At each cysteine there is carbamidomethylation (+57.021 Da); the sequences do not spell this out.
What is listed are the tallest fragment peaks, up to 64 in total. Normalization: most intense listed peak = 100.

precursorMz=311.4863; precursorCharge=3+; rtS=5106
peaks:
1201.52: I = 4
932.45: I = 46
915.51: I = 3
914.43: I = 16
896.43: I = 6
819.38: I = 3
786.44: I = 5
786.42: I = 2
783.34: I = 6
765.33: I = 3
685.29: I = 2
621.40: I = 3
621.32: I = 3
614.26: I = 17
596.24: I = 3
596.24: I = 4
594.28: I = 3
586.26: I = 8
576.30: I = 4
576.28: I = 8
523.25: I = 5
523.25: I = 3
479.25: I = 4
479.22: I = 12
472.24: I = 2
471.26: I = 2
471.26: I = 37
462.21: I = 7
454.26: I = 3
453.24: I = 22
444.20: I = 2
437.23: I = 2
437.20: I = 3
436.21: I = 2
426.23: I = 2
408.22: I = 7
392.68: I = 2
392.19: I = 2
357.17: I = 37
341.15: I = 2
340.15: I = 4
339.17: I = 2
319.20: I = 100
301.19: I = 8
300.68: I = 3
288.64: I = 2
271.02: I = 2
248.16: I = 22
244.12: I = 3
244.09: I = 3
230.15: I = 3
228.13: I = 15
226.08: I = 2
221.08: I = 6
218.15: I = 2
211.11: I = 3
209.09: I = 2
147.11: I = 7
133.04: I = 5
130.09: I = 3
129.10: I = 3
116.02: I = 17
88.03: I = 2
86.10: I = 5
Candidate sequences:
- LNEPCATK [confident]
Modified residues: only the fixed ones
Chemical formula: C38H65N11O14S
Precursor error: -6.7 ppm
Intensity explained: 61%
Residues whose order the peaks leave open: none
Fragment ions: [(147.11, "y1"), (248.16, "y2"), (319.20, "y3"), (479.22, "y4"), (576.28, "y5"), (819.38, "y7"), (228.13, "b2"), (357.17, "b3"), (614.26, "b5"), (685.29, "b6"), (129.10, "y1-H2O"), (130.09, "y1-NH3"), (230.15, "y2-H2O"), (301.19, "y3-H2O"), (462.21, "y4-NH3"), (211.11, "b2-NH3"), (339.17, "b3-H2O"), (340.15, "b3-NH3"), (436.21, "b4-H2O"), (437.20, "b4-NH3"), (596.24, "b5-H2O"), (586.26, "a5"), (932.45, "p"), (133.04, "C(cam) immonium")]

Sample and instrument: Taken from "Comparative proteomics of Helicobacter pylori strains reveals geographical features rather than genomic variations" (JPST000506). Recorded for this sample: organism: Helicobacter pylori. Digested with trypsin.